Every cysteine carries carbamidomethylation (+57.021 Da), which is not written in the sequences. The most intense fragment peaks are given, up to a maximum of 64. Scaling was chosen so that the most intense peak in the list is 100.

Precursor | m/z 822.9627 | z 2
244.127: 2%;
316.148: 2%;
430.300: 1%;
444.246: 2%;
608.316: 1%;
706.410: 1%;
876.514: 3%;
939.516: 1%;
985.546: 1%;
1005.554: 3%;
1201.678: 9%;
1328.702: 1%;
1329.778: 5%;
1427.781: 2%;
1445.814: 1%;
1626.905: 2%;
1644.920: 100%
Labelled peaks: 430.300: y4, 706.410: y6, 876.514: y8, 1005.554: y9, 1201.678: y11, 1329.778: y12, 316.148: b3, 444.246: b4, 939.516: b9, 608.316: b11 2+, 1328.702: b12, 1427.781: b13, 1644.920: parent
Potential peptides:
1. SLDKPVEGIFELVAK [99%]
Mods: none; Monoisotopic mass: 1643.9134 Da; Precursor error: -1.6 ppm; Explained intensity: 95%; Protein match: Cytochrome bd-type quinol oxidase, subunit 1 cydA (cydA, A0A0H3C6B6); Observed mass: 1643.911 Da

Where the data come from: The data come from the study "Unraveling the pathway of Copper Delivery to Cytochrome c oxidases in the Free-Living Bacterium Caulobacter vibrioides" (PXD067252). Organism of origin: Caulobacter vibrioides NA1000. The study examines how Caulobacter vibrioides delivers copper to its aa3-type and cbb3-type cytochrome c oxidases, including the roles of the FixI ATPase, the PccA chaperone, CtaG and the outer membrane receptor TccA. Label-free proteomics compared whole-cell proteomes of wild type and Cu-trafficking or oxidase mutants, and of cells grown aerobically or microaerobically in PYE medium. Experimental condition: strain: NA1000; material: whole cells. The sample was digested using trypsin. Recorded on timsTOF Pro.